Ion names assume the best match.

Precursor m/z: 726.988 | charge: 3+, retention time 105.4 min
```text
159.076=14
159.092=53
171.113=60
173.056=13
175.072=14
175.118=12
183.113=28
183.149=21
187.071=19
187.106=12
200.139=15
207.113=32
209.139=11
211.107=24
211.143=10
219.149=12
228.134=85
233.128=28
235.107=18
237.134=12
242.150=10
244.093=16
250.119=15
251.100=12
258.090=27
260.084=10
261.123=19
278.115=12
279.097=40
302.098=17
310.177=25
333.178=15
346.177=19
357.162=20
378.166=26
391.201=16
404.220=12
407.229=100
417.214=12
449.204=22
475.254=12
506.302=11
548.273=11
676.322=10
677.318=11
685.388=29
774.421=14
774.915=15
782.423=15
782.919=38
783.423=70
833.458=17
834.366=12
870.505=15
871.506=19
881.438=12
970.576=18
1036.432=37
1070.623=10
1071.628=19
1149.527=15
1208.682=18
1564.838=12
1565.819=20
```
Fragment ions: 159.092 immonium W | 175.118 y1 | 834.366 y6 | 1036.432 y8 | 1149.527 y9
Peptide candidates:
- QMDLGGNQWLSDESQEWR (60%)
Observed mass: 2177.942 Da
Likely interfering peptide: AVYDVLGADGEFVPC[Carbamidomethyl]VHTVGKPLAAGEK [z=4] - 171.113 b2 | 333.178 y3 | 449.204 b4 | 475.254 y5 | 548.273 b5 | 685.388 y7 | 870.505 y9 | 1070.623 y11

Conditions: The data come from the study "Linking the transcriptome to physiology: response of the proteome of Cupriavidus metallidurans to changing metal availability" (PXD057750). Organism(s): Cupriavidus metallidurans CH34. The sample: medium: Tris-buffered mineral salt medium with sodium gluconate. Peptides were generated by digestion with trypsin. Instrument used: Orbitrap Exploris 480. Fragmentation used: HCD.